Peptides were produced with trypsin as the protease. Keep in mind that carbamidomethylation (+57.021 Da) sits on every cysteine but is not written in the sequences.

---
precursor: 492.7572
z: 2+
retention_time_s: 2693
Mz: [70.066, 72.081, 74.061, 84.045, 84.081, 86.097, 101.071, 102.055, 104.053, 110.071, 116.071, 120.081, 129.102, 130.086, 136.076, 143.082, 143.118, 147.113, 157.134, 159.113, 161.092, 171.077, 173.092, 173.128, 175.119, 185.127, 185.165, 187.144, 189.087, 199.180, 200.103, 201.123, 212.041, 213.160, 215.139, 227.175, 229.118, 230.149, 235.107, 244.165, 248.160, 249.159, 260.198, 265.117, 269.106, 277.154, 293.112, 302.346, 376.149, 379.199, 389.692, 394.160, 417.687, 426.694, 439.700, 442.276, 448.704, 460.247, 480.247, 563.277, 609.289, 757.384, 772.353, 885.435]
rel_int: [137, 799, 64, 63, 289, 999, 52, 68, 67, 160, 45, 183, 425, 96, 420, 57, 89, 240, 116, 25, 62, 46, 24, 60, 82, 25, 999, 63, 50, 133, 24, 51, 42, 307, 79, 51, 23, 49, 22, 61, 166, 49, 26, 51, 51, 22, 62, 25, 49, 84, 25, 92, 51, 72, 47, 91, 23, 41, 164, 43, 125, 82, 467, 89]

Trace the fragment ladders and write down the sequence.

A neutral mass of 983.500 Da follows from the precursor at m/z 492.7572 with charge 2+.

y ladder as read from the C-terminus, with water plus a proton (19.018) as the base:
y1 147.113: +128.095 = K
y2 248.160: +101.047 = T
y3 379.199: +131.039 = M
y4 480.247: +101.048 = T
y5 609.289: +129.042 = E
y6 772.353: +163.064 = Y
y7 885.435: +113.082 = L/I
Going from the last y ion to the whole peptide (MH+): 99.07 = V

The assignment is VLYETMTK, and calculation gives its mass as 983.500 Da. The ladders do not distinguish L from I.

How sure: 0.99
Marked peaks:
y1 +K 147.113
y2 +T 248.160
y3 +M 379.199
y4 +T 480.247
y5 +E 609.289
y6 +Y 772.353
y7 +L 885.435
b2 +VL 213.160
y1-H2O 129.102
y1-NH3 130.086
y2-H2O 230.149
a2 185.165
LY-CO internal 249.159
YE-CO internal 265.117
LY internal 277.154
YE internal 293.112
YET-H2O internal 376.149
YET internal 394.160
V immonium 72.081
T immonium 74.061
E-H2O immonium 84.045
K-NH3 immonium 84.081
L/I immonium 86.097
E immonium 102.055
M immonium 104.053
Y immonium 136.076